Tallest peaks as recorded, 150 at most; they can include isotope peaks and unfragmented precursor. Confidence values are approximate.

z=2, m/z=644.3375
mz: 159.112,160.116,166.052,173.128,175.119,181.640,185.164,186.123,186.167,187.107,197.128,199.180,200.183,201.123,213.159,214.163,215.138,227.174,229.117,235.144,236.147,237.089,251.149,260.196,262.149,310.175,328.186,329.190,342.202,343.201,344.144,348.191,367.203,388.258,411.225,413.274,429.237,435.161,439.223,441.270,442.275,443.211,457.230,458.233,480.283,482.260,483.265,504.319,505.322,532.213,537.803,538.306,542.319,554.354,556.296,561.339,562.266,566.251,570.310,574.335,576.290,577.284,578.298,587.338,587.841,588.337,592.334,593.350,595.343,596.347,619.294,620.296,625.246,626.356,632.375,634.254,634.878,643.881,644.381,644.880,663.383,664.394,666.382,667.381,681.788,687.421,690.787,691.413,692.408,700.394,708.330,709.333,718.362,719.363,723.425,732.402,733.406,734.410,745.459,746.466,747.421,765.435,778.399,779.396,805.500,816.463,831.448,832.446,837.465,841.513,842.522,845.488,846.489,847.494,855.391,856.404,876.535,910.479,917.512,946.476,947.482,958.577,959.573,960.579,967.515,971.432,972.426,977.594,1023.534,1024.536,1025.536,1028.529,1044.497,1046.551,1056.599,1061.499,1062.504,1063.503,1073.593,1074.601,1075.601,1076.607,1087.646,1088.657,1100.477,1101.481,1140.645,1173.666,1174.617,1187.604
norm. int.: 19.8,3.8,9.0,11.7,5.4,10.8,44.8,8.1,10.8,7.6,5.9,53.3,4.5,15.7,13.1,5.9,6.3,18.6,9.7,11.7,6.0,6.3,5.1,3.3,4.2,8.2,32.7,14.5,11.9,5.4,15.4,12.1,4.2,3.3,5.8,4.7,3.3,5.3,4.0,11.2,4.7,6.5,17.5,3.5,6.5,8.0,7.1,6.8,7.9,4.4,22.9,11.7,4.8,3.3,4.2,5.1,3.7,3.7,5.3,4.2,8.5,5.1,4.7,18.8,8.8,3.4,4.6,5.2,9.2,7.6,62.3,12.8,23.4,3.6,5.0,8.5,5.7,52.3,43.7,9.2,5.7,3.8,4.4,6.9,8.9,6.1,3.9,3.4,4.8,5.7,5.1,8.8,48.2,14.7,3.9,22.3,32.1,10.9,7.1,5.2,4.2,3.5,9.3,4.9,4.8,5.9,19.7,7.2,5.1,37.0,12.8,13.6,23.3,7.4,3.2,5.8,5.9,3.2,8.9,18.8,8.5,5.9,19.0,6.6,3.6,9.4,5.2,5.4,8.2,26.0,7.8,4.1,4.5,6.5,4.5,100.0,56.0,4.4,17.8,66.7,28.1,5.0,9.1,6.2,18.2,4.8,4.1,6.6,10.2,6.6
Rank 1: LIDDLVGNWSR - 99%
Theoretical neutral mass: 1286.6619 Da
Error: -1.1 ppm
Bond coverage: 8 of 10
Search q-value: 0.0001
Taxon: Saccharomyces cerevisiae
Observed mass: 1286.660 Da
Residues whose order the peaks leave open: N8-W9
Peaks accounted for: 175.119 = y1 | 199.180 = a2 | 200.183 = a2 isotope | 227.174 = b2 | 262.149 = y2 | 328.186 = internal DLV | 329.190 = internal DLV isotope | 342.202 = b3 | 344.144 = internal IDD | 429.237 = a4 | 439.223 = b4-H2O | 443.211 = internal DDLV | 457.230 = b4 | 458.233 = b4 isotope | 542.319 = a5 | 562.266 = y4 | 570.310 = b5 | 619.294 = y5 | 620.296 = y5 isotope | 718.362 = y6 | 719.363 = y6 isotope | 831.448 = y7 | 832.446 = y7 isotope | 946.476 = y8 | 947.482 = y8 isotope | 1061.499 = y9 | 1062.504 = y9 isotope | 1063.503 = y9 2nd isotope

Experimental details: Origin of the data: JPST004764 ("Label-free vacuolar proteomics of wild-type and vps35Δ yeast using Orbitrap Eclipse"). The biological source of the sample is Saccharomyces cerevisiae. The sample: strain: BY4741; material: isolated vacuoles; genotype: vps35 deletion; time: stationary phase. The sample was digested using trypsin. The fragmentation method was HCD, and the measurements were made on Orbitrap Eclipse.